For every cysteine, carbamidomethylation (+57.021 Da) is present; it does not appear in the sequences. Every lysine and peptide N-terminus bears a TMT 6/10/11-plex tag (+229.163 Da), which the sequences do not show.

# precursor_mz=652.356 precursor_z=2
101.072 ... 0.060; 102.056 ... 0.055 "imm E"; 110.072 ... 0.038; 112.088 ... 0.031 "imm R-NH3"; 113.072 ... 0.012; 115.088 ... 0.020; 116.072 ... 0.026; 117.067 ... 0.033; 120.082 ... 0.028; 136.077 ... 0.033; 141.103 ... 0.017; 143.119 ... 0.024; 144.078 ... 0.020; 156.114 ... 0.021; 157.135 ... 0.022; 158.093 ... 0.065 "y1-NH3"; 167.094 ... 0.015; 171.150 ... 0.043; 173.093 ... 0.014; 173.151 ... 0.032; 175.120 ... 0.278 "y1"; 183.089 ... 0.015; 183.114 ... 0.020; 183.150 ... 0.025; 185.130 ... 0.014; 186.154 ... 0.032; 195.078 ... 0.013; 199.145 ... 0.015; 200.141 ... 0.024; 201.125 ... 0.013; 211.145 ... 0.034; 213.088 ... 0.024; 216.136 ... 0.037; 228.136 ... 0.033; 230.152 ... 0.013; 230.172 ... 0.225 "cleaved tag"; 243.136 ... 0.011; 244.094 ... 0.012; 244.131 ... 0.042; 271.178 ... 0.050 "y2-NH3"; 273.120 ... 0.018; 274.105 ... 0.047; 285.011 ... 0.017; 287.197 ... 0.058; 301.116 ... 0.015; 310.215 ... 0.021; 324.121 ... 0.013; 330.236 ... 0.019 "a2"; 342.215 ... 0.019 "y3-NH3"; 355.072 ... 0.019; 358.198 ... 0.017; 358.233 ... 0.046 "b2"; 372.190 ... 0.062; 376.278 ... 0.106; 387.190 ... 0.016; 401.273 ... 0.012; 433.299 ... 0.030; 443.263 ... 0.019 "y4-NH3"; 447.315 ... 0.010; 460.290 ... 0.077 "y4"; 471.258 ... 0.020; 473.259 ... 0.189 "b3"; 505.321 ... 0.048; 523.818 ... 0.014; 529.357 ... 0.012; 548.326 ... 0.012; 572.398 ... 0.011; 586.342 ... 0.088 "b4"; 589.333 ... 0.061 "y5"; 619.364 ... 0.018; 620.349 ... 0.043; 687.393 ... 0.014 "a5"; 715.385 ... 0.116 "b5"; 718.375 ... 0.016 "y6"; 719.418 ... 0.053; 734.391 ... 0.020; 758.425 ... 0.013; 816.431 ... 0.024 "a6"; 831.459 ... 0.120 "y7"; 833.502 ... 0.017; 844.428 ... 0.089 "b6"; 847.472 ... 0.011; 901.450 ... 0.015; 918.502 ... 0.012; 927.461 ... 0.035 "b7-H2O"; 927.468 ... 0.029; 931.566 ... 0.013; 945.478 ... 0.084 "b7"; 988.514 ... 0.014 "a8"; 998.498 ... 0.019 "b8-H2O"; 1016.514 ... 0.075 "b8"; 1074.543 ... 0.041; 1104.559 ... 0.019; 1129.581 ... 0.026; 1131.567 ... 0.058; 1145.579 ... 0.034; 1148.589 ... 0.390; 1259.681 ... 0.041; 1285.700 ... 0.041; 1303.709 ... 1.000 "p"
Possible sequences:
  GADIEETALR	very high
Chemical formula: C52[13C]4H95N14[15N]O20
Monoisotopic mass: 1302.6982 Da
Share of listed intensity explained: 55%
Source protein: Ribonuclease E (cafA2, Q0K8K8)
Location: 310-319
Precursor neutral mass: 1302.697 Da

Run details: The sample was obtained from Cupriavidus necator H16. Sample details: strain: H16; material: cells. Digested with trypsin. The experiment used Q Exactive as its mass spectrometer. Multiply charged fragments may be listed at their singly charged m/z, since the data were charge-deconvoluted.